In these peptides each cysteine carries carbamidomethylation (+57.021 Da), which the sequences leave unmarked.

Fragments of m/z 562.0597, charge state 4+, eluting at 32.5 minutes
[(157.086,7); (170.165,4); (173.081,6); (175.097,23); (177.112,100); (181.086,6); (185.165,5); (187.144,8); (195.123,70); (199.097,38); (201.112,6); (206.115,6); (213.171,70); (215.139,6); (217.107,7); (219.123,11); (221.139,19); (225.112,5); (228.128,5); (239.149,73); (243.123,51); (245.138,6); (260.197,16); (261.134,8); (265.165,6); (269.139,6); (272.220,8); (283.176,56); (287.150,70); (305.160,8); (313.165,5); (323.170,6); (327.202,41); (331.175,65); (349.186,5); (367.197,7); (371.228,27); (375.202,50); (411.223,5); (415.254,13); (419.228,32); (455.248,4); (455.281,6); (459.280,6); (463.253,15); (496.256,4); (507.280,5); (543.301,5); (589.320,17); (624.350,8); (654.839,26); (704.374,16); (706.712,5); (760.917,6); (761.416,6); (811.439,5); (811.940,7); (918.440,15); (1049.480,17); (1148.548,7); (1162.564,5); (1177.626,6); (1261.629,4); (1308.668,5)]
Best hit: KFGYKTLVMGASFRNVGEIK (confidence 90%)
Mods: none
Molecular formula: C103H165N27O27S
Precursor error: +0.4 ppm
Matched intensity: 19%
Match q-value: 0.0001
Protein's organism: Drosophila melanogaster
Neutral mass: 2244.210 Da
Order not shown by the fragments: K1-Y4, G10-G17, I19-K20
Peak annotations: 260.197 y2 +IK; 195.123 y3++ +E; 1177.626 y11; 589.320 y11++; 1308.668 y12 +M; 654.839 y12++; 704.374 y13++ +V; 760.917 y14++ +L; 811.439 y15++ +T; 496.256 b4; 624.350 b5 +K; 371.228 y3-H2O; 761.416 y14++ isotope; 811.940 y15++ isotope

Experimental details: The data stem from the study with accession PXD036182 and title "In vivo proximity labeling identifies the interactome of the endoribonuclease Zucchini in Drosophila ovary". The sample originates from Drosophila melanogaster. Experimental condition: material: ovary; genotype: transgenic Zucchini-TurboID; treatment: bait: Zucchini-TurboID; extract: streptavidin-enriched biotinylated peptides. Digestion protease: trypsin. The fragmentation method was HCD, and the measurements were made on Orbitrap Eclipse.